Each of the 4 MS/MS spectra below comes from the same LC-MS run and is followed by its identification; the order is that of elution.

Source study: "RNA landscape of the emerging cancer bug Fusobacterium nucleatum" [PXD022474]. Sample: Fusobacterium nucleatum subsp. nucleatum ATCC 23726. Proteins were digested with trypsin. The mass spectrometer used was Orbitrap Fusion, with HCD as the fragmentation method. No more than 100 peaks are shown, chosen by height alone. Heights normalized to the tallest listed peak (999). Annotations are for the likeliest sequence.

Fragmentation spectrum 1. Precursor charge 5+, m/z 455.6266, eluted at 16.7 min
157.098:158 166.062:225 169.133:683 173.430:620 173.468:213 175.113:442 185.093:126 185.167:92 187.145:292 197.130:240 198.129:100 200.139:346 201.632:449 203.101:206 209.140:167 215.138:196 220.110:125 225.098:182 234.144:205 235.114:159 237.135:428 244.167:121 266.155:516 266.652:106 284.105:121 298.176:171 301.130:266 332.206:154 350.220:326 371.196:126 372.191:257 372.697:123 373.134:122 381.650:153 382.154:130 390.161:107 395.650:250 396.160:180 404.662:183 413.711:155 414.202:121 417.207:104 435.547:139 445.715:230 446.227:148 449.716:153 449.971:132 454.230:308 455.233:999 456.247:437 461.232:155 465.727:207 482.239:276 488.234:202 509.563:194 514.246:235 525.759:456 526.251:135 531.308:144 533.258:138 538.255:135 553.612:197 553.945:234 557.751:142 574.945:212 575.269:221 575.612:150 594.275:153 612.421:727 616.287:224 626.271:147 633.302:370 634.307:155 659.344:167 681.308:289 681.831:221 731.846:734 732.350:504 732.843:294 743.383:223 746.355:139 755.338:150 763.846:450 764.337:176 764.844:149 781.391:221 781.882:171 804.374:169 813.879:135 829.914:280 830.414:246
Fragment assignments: 201.632 = y3²⁺; 531.308 = y4; 266.155 = y4²⁺; 743.383 = y6; 372.191 = y6²⁺; 445.715 = y7²⁺; 514.246 = y8²⁺; 557.751 = y9²⁺; 763.846 = y13²⁺; 509.563 = y13³⁺; 574.945 = y15³⁺; 203.101 = b2; 413.711 = y7-CH4SO²⁺; 525.759 = y9-CH4SO²⁺; 731.846 = y13-CH4SO²⁺; 755.338 = y13-NH3²⁺; 804.374 = y14-H2O²⁺; 185.093 = b2-H2O; 298.176 = b3-H2O; 350.220 = int LVH; 382.154 = int HM[Oxidation]P; 732.350 = y13-CH4SO²⁺ M+1
Peptide: TTLVHPVTSSHSHM[Oxidation]PDEARR
Estimated confidence: very likely, 90%
Theoretical neutral mass: 2273.0971 Da | Error: -0.2 ppm

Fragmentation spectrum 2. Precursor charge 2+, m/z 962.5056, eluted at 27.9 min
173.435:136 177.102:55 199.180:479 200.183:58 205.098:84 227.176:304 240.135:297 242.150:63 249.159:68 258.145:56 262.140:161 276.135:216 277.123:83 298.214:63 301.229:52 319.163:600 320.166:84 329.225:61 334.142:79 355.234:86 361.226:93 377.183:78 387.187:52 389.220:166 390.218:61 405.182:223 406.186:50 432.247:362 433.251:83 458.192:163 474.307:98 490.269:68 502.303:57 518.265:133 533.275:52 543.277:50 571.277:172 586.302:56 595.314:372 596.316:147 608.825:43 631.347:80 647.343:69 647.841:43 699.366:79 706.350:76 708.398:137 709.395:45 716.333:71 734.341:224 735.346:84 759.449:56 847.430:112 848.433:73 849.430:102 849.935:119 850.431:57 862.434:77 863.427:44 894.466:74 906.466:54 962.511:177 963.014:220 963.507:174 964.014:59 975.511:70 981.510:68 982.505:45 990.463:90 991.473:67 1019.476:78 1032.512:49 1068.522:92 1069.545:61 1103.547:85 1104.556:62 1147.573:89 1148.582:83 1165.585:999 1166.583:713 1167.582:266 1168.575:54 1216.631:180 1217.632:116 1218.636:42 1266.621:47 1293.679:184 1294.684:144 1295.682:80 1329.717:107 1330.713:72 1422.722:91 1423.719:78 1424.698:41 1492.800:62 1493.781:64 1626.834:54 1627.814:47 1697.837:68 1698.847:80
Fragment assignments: 262.140 = y2; 319.163 = y3; 432.247 = y4; 595.314 = y5; 708.398 = y6; 894.466 = y8; 981.510 = y9; 1068.522 = y10; 1165.585 = y11; 1293.679 = y12; 647.343 = y12²⁺; 1422.722 = y13; 1626.834 = y15; 1697.837 = y16; 849.430 = y16²⁺; 227.176 = b2; 298.214 = b3; 355.234 = b4; 502.303 = b5; 631.347 = b6; 759.449 = b7; 1216.631 = b12; 608.825 = b12²⁺; 1329.717 = b13; 1492.800 = b14; 1147.573 = y11-H2O; 199.180 = a2; 962.511 = prec²⁺; 177.102 = int GF-CO; 205.098 = int GF; 240.135 = int EK-H2O; 242.150 = int IAG; 258.145 = int EK; 276.135 = int AGF; 334.142 = int GFE; 387.187 = int SGEI; 389.220 = int IAGF; 405.182 = int AGFE; 458.192 = int PSSGE; 571.277 = int PSSGEI; 200.183 = a2 M+1; 320.166 = y3 M+1; 406.186 = int AGFE M+1; 433.251 = y4 M+1; 596.316 = y5 M+1; 647.841 = y12²⁺ M+1; 709.395 = y6 M+1; 849.935 = y16²⁺ M+1; 850.431 = y16²⁺ M+2; 963.014 = prec²⁺ M+1; 963.507 = prec²⁺ M+2; 964.014 = prec²⁺ M+3; 982.505 = y9 M+1; 1148.582 = y11-H2O M+1; 1166.583 = y11 M+1; 1167.582 = y11 M+2; 1217.632 = b12 M+1; 1218.636 = b12 M+2; 1294.684 = y12 M+1; 1295.682 = y12 M+2; 1330.713 = b13 M+1; 1423.719 = y13 M+1; 1698.847 = y16 M+1
Peptide: LIAGFEKPSSGEIYIGDK
Estimated confidence: near certain, 99%
Theoretical neutral mass: 1922.9989 Da | Error: -1.2 ppm

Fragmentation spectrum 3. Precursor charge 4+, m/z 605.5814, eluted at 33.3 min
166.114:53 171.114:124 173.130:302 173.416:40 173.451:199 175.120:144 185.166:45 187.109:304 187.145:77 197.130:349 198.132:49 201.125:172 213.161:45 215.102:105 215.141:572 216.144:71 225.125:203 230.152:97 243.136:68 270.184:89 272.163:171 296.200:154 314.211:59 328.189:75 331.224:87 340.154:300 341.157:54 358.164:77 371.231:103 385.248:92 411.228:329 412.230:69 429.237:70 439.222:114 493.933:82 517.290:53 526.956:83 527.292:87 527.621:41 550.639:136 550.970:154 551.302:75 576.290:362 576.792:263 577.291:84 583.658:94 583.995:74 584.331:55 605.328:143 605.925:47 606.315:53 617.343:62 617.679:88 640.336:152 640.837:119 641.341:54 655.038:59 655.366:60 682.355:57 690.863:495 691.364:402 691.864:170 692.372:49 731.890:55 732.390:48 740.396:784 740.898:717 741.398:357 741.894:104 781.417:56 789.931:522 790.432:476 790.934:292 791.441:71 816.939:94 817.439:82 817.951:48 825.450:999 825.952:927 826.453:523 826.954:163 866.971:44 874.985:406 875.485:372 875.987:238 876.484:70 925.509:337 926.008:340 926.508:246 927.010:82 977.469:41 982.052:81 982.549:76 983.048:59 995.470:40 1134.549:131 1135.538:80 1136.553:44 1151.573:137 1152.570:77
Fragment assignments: 175.120 = y1; 331.224 = y2; 166.114 = y2²⁺; 517.290 = y4; 1151.573 = y9; 576.290 = y9²⁺; 640.336 = y10²⁺; 690.863 = y11²⁺; 740.396 = y12²⁺; 493.933 = y12³⁺; 789.931 = y13²⁺; 526.956 = y13³⁺; 825.450 = y14²⁺; 550.639 = y14³⁺; 874.985 = y15²⁺; 583.658 = y15³⁺; 925.509 = y16²⁺; 617.343 = y16³⁺; 982.052 = y17²⁺; 655.038 = y17³⁺; 243.136 = b2; 358.164 = b3; 1134.549 = y9-NH3; 682.355 = y11-NH3²⁺; 731.890 = y12-NH3²⁺; 781.417 = y13-NH3²⁺; 816.939 = y14-NH3²⁺; 225.125 = b2-H2O; 340.154 = b3-H2O; 439.222 = b4-H2O; 215.141 = a2; 171.114 = int VA; 173.130 = int TV-CO; 185.166 = int VL-CO; 201.125 = int TV; 213.161 = int VL; 230.152 = int TK; 270.184 = int VAV; 272.163 = int TVA; 296.200 = int VLT-H2O; 314.211 = int VLT; 328.189 = int LDV; 371.231 = int TVAV; 385.248 = int LTVA; 429.237 = int DVLT; 216.144 = a2 M+1; 341.157 = b3-H2O M+1; 527.292 = y13³⁺ M+1; 550.970 = y14³⁺ M+1; 551.302 = y14³⁺ M+2; 576.792 = y9²⁺ M+1; 577.291 = y9²⁺ M+2; 583.995 = y15³⁺ M+1; 584.331 = y15³⁺ M+2; 617.679 = y16³⁺ M+1; 640.837 = y10²⁺ M+1; 641.341 = y10²⁺ M+2; 655.366 = y17³⁺ M+1; 691.364 = y11²⁺ M+1; 691.864 = y11²⁺ M+2; 692.372 = y11²⁺ M+3; 732.390 = y12-NH3²⁺ M+1; 740.898 = y12²⁺ M+1; 741.398 = y12²⁺ M+2; 741.894 = y12²⁺ M+3; 790.432 = y13²⁺ M+1; 790.934 = y13²⁺ M+2; 791.441 = y13²⁺ M+3; 817.439 = y14-NH3²⁺ M+1; 825.952 = y14²⁺ M+1; 826.453 = y14²⁺ M+2; 826.954 = y14²⁺ M+3; 875.485 = y15²⁺ M+1; 875.987 = y15²⁺ M+2; 876.484 = y15²⁺ M+3; 926.008 = y16²⁺ M+1; 926.508 = y16²⁺ M+2; 927.010 = y16²⁺ M+3; 982.549 = y17²⁺ M+1; 983.048 = y17²⁺ M+2; 1152.570 = y9 M+1
Peptide: ELDVLTVAVVTKPFNFEGERR
Estimated confidence: near certain, 99%
Theoretical neutral mass: 2418.2907 Da | Error: +2.4 ppm

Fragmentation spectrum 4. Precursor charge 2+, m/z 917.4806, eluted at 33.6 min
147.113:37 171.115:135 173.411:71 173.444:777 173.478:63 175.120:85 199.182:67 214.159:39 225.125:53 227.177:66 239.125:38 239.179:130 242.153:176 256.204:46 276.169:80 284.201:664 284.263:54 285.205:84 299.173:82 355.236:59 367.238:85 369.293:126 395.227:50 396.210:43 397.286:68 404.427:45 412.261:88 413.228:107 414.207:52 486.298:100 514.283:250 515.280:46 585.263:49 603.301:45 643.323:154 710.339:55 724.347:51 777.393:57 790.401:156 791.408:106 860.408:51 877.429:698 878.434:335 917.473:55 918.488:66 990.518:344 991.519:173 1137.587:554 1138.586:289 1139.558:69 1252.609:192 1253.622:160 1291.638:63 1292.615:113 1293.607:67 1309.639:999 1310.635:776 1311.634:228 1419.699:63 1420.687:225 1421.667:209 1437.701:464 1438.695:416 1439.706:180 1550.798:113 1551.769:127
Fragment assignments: 175.120 = y1; 276.169 = y2; 413.228 = y3; 514.283 = y4; 643.323 = y5; 790.401 = y6; 877.429 = y7; 990.518 = y8; 1137.587 = y9; 1252.609 = y10; 1309.639 = y11; 1437.701 = y12; 1550.798 = y13; 171.115 = b2; 284.201 = b3; 397.286 = b4; 395.227 = y3-H2O; 396.210 = y3-NH3; 860.408 = y7-NH3; 1291.638 = y11-H2O; 1292.615 = y11-NH3; 1419.699 = y12-H2O; 1420.687 = y12-NH3; 710.339 = y12-H2O²⁺; 256.204 = a3; 369.293 = a4; 199.182 = int IL-CO; 214.159 = int LQ-CO; 227.177 = int IL; 242.153 = int LQ; 355.236 = int ILQ; 412.261 = int GILQ; 414.207 = int LQGD; 285.205 = b3 M+1; 791.408 = y6 M+1; 878.434 = y7 M+1; 991.519 = y8 M+1; 1138.586 = y9 M+1; 1253.622 = y10 M+1; 1293.607 = y11-NH3 M+1; 1310.635 = y11 M+1; 1311.634 = y11 M+2; 1438.695 = y12 M+1; 1439.706 = y12 M+2
Peptide: LGILQGDFISFETHTR
Estimated confidence: near certain, 99%
Theoretical neutral mass: 1832.9421 Da | Error: +2.5 ppm